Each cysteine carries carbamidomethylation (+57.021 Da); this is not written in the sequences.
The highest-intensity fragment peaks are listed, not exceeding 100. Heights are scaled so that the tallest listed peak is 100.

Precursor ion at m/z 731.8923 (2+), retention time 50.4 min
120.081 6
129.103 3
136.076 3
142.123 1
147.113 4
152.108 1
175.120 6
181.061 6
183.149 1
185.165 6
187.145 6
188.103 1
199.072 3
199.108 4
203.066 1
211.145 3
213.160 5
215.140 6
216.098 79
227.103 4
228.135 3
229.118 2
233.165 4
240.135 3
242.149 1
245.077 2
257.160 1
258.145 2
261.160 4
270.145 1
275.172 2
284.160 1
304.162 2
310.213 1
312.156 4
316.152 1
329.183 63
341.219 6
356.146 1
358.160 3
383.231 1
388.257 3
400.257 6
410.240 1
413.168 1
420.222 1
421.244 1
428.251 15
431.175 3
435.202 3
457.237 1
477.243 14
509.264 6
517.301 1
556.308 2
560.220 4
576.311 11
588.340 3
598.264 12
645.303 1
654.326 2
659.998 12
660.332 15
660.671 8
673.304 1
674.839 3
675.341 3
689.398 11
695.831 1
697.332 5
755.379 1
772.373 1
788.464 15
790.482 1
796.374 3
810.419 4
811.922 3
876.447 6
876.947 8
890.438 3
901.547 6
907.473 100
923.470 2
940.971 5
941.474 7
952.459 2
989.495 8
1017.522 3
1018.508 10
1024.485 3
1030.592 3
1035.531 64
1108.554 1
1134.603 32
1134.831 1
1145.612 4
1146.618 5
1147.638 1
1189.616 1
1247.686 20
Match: SQLVQPLVYMER
Assignment confidence: 0.99
Mods: none | Calculated monoisotopic mass: 1461.7650 Da | Error: +3.5 ppm | Cleavages seen: 10 of 11 | From protein: Carbohydrate sulfotransferase 10 (CHST10, O43529) | Protein's organism: Homo sapiens
Explained peaks: y_7 (907.47), b_2 (216.10), y_8 (1035.53), b_3 (329.18), y_9 (1134.60), y_10 (1247.69), b_4 (428.25), y_4 (598.26), y_8-NH3 (1018.51), internal QLV (341.22), internal LV-CO (185.17), y_1 (175.12), y_8-H2O++ (509.26), a_4 (400.26), internal LV (213.16), y_5 (697.33), y_6 (810.42), b_3-NH3 (312.16), y_8-H2O (1017.52), b_2-NH3 (199.07), internal PL (211.15), y_7-NH3 (890.44), internal VQ (228.14), y_3 (435.20), Y immonium (136.08), y_2 (304.16), b_5 (556.31), internal PLV (310.21), a_2 (188.10), internal PL-CO (183.15), b_4-H2O (410.24), internal QL (242.15)

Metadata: Organism: Homo sapiens. Peptides were fragmented with HCD.